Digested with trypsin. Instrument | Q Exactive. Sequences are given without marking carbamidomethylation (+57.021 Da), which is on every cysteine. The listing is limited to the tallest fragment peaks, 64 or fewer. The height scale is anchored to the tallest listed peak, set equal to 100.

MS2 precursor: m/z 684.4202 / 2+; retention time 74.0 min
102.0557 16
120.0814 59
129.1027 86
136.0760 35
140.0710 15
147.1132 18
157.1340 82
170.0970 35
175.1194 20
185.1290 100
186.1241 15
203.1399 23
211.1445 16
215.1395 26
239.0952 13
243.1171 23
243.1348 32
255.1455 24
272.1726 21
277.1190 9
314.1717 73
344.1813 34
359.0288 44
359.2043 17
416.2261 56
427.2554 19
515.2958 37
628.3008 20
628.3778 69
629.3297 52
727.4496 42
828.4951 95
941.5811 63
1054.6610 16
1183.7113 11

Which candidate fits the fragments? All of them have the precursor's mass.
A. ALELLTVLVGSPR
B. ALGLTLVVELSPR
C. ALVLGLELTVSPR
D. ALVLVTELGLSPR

Best fit: A
Matched b and y ions per candidate: 14 for A, 5 for B, 5 for C and 5 for D.

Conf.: almost certain, 99%
Explained peaks: y1 = 175.12; y2 = 272.17; y3 = 359.20; y4 = 416.23; y5 = 515.30; y6 = 628.38; y7 = 727.45; y8 = 828.50; y9 = 941.58; y10 = 1054.66; y11 = 1183.71; b2 = 185.13; b3 = 314.17; b4 = 427.26; y2-NH3 = 255.15; a2 = 157.13; internal LT = 215.14; internal LE = 243.13; imm E = 102.06